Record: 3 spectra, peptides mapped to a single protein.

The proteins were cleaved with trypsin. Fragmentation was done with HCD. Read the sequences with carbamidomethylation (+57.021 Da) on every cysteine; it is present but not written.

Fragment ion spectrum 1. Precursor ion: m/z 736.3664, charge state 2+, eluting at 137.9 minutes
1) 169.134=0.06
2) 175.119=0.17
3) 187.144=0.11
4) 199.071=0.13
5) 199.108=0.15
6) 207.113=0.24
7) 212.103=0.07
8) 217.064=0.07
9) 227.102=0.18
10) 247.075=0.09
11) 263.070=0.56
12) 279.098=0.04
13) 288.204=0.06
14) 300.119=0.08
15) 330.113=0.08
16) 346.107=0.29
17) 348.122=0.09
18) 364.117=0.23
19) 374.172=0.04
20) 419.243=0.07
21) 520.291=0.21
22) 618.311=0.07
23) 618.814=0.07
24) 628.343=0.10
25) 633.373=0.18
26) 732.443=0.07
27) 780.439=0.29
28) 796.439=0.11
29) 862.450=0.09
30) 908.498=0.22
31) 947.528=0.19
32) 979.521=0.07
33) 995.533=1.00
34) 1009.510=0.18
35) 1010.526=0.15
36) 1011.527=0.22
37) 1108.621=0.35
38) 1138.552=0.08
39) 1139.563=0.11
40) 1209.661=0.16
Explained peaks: 175.119 y1, 199.071 b2-CH4SO, 263.070 b2, 288.204 y2, 300.119 b3-CH4SO, 346.107 b3-H2O, 364.117 b3, 419.243 y3, 520.291 y4, 633.373 y5, 780.439 y6, 908.498 y7, 995.533 y8, 1108.621 y9, 1209.661 y10
Match: M[Oxidation]DTISQFLTMIR
Conf.: secure, 99%
Alternatives: n/a

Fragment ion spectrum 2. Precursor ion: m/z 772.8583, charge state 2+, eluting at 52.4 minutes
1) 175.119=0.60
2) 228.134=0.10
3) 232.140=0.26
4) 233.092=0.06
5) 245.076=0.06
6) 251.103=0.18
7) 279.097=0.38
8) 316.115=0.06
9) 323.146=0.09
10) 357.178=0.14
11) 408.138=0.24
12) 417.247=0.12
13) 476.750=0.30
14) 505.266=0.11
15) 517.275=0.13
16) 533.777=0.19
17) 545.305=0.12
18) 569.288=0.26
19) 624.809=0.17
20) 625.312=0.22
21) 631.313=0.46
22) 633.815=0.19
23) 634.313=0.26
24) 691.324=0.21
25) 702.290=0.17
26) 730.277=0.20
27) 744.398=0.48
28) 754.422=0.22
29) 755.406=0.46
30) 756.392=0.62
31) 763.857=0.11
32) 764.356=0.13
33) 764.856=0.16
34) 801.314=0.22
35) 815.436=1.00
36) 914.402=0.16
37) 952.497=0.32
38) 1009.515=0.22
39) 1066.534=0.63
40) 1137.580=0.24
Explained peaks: 175.119 y1, 228.134 IN internal, 245.076 DE internal, 251.103 a2, 279.097 b2, 316.115 DEA internal, 323.146 AGGH internal, 408.138 b3, 476.750 y8(2+), 505.266 y9(2+), 517.275 y4, 533.777 y10(2+), 569.288 y11(2+), 624.809 y12-H2O(2+), 625.312 y12-H2O(2+) iso1, 631.313 y5, 633.815 y12(2+), 634.313 y12(2+) iso1, 691.324 y13(2+), 730.277 b7, 744.398 y6, 763.857 p-H2O(2+), 764.356 p-NH3(2+), 764.856 p-NH3(2+) iso1, 801.314 b8, 815.436 y7, 914.402 b9, 952.497 y8, 1009.515 y9, 1066.534 y10, 1137.580 y11
Match: YDEAGGHAINNIDR
Conf.: secure, 99%
Alternatives: n/a

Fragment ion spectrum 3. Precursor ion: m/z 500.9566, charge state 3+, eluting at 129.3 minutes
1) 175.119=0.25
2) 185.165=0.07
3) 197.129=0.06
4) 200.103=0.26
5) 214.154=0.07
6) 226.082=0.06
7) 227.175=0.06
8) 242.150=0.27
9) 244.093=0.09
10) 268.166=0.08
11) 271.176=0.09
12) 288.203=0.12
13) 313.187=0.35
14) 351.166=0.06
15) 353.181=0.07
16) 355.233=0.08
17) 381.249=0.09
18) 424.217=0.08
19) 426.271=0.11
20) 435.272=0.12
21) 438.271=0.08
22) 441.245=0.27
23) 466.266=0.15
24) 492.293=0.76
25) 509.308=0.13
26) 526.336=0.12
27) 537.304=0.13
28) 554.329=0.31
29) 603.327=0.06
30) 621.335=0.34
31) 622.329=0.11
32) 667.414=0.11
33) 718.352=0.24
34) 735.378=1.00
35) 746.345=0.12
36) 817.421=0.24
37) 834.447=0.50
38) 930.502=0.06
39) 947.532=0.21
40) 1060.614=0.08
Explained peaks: 175.119 y1, 200.103 AQ internal, 214.154 a3, 226.082 NE-H2O internal, 227.175 IL internal, 242.150 b3, 244.093 NE internal, 271.176 y2-NH3, 288.203 y2, 313.187 b4, 355.233 QIL internal, 424.217 b5-NH3, 426.271 IAQI internal, 435.272 y3, 441.245 b5, 492.293 y4, 526.336 a6, 537.304 b6-NH3, 554.329 b6, 603.327 y5-H2O, 621.335 y5, 667.414 b7, 718.352 y6-NH3, 735.378 y6, 817.421 y7-NH3, 834.447 y7, 930.502 y8-NH3, 947.532 y8, 1060.614 y9
Match: AGIAQILVNEGFIR
Conf.: secure, 99%
Alternatives: n/a

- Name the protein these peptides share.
  Small ribosomal subunit protein uS8 (rpsH, Q6MJ26, Bdellovibrio bacteriovorus).

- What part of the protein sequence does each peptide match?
  MDTISQFLTMIR (1-12), AGIAQILVNEGFIR (31-44), YDEAGGHAINNIDR (63-76).

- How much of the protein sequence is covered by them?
  31% coverage, from 40 of 129 residues.